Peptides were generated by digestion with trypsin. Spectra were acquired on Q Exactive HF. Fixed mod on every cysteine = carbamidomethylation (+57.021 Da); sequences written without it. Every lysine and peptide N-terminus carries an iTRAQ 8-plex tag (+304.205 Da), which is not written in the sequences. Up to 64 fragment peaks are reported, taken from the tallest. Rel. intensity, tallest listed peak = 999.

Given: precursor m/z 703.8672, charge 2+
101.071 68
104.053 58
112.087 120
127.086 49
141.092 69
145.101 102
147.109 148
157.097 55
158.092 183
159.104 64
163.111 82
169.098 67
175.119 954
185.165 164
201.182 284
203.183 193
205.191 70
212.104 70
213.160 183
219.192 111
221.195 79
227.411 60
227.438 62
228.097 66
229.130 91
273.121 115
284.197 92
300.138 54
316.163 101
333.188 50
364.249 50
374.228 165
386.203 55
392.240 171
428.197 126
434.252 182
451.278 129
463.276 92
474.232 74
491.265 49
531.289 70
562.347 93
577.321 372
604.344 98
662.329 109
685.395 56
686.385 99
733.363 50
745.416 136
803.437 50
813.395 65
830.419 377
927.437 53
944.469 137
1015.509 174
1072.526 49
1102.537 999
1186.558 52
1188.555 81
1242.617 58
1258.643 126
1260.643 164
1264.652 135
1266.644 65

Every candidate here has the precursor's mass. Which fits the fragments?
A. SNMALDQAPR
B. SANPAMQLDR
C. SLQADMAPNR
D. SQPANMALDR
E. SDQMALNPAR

Answer: B, SANPAMQLDR. The b and y ions that match come to 3 for A, 11 for B, 3 for C, 3 for D and 3 for E.

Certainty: 99%
Peaks accounted for:
  101.071 Imm-Q
  104.053 Imm-M
  112.087 Imm-R-NH3
  158.092 y1-NH3
  175.119 y1
  273.121 y2-NH3
  300.138 internal PAM
  364.249 a1
  386.203 y3-NH3
  392.240 b1
  428.197 internal PAMQ
  463.276 b2
  531.289 y4
  577.321 b3
  662.329 y5
  733.363 y6
  745.416 b5
  813.395 y7-NH3
  830.419 y7
  927.437 y8-NH3
  944.469 y8
  1015.509 y9